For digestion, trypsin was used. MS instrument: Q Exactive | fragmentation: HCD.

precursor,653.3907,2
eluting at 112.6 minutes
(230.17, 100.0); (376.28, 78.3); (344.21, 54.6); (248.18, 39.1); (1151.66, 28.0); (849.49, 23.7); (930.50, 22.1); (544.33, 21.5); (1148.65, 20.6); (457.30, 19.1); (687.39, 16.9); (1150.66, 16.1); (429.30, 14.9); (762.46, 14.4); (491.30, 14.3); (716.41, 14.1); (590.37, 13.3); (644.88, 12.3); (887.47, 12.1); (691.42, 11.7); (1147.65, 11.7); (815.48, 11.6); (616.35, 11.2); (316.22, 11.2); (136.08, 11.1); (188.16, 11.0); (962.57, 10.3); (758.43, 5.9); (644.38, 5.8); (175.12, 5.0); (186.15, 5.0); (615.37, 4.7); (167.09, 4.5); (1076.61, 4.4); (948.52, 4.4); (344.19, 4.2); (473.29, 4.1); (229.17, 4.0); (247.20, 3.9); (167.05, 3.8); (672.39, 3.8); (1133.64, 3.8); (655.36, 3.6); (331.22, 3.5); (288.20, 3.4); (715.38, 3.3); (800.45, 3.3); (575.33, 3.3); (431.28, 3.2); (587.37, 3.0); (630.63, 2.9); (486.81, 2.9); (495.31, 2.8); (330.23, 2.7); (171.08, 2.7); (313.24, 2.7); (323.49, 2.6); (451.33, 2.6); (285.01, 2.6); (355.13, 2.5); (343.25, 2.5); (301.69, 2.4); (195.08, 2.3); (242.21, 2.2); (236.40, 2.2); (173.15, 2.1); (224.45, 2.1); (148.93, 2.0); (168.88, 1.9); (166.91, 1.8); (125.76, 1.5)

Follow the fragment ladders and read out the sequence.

The precursor at m/z 653.3907, charge 2+, has a neutral mass of 1304.767 Da.

y ions, from the C-terminus, starting at water plus a proton (19.018):
y1 376.28: +357.26 = K(+229.16)
y2 491.30: +115.02 = D
y3 590.37: +99.07 = V
y4 691.42: +101.05 = T
y5 762.46: +71.04 = A
y6 849.49: +87.03 = S
y7 962.57: +113.08 = L/I
Delta mass, final y ion to intact peptide (MH+): 343.20 = N with the terminal +229.16

b series, N-terminal end first, starting from the mass of a proton (1.007):
b1 344.21: +343.20 = N with the terminal +229.16
b2 457.30: +113.09 = L/I
b3 544.33: +87.03 = S
b4 615.37: +71.04 = A
b5 716.41: +101.04 = T
b6 815.48: +99.07 = V
b7 930.50: +115.02 = D
Whole peptide (MH+, less water) minus the last b ion: 357.26 = K(+229.16)

The peptide that matches is [TMT6plex]-NISATVDK[TMT6plex], with a calculated mass of 1304.771 Da. Note that the steps do not separate L from I.

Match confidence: very strong, 99%
Annotated peaks: 230.17 is cleaved tag, 316.22 is a1, 344.21 is b1, 376.28 is y1, 429.30 is a2, 457.30 is b2, 473.29 is y2-H2O, 491.30 is y2, 544.33 is b3, 587.37 is a4, 590.37 is y3, 615.37 is b4, 644.38 is parent-H2O(2+), 644.88 is parent-NH3(2+), 691.42 is y4, 716.41 is b5, 762.46 is y5, 815.48 is b6, 849.49 is y6, 930.50 is b7, 962.57 is y7